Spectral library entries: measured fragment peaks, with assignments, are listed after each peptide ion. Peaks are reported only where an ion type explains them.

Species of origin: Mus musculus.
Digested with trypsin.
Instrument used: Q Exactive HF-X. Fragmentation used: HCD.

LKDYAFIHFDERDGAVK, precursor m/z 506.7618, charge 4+
[147.113, 83] "y1"
[242.185, 24] "b2"
[350.135, 50] "internal DYA"
[387.707, 80] "y7++"
[502.254, 21] "y13+++"
[518.757, 24] "y9++"
[545.287, 20] "internal FIHF"
[587.285, 100] "y10++"
[627.345, 82] "y6-H2O"
[643.830, 44] "y11++"
[717.365, 49] "y12++"
[738.394, 23] "b6"
[752.882, 70] "y13++"
[1036.502, 41] "y9"
Match confidence: 0.99

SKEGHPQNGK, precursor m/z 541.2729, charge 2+
[84.081, 17] "Imm-K-NH3"
[110.072, 19] "Imm-H"
[129.102, 100] "y1-H2O"
[147.113, 7] "y1"
[198.125, 7] "b2-H2O"
[204.135, 5] "y2"
[216.134, 23] "b2"
[318.177, 13] "y3"
[324.131, 6] "internal EGH"
[327.169, 7] "b3-H2O"
[345.178, 11] "b3"
[402.193, 6] "b4"
[497.759, 10] "y9++"
[521.247, 7] "b5-H2O"
[532.272, 8] "precursor-H2O++"
[532.756, 9] "precursor-NH3++"
[539.259, 40] "b5"
[543.288, 63] "y5"
[737.372, 16] "y7"
[866.409, 14] "y8"
Match confidence: 0.99